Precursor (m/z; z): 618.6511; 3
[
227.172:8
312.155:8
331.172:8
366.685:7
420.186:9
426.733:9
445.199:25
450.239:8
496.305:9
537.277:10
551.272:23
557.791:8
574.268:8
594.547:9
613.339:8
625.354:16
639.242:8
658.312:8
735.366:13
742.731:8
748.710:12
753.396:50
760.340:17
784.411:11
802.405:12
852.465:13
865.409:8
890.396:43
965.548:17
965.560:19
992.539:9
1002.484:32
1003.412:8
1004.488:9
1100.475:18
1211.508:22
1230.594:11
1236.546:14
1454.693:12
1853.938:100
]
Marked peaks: 1853.938: p, 753.396: y6, 1002.484: b8, 445.199: b7(2+), 551.272: b9(2+), 965.548: y8, 760.340: b6, 852.465: y7, 1454.693: b12-NH3, 802.405: y13(2+), 1230.594: b10, 496.305: y4, 426.733: y7(2+), 574.268: b5
Assignment: HLEHGWELVEQLAHR
Match confidence: 0.99
Calculated monoisotopic mass: 1852.9333 Da | Mass error: -1.0 ppm | Bonds covered: 8 of 14 | Source protein: Nesprin-2 (Syne2, Q6ZWQ0) | Taxon: Mus musculus

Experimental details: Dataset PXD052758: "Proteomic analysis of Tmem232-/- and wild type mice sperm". Source species: Mus musculus. Sample details: material: sperm from caudal epididymis; time: 8 weeks old; multiplexed genotypes: Tmem232 knockout and wild type. Proteolytic enzyme: trypsin. Data acquired on timsTOF Pro. The peak lists were processed by MaxQuant, which moves fragments of known charge to their 1+ m/z.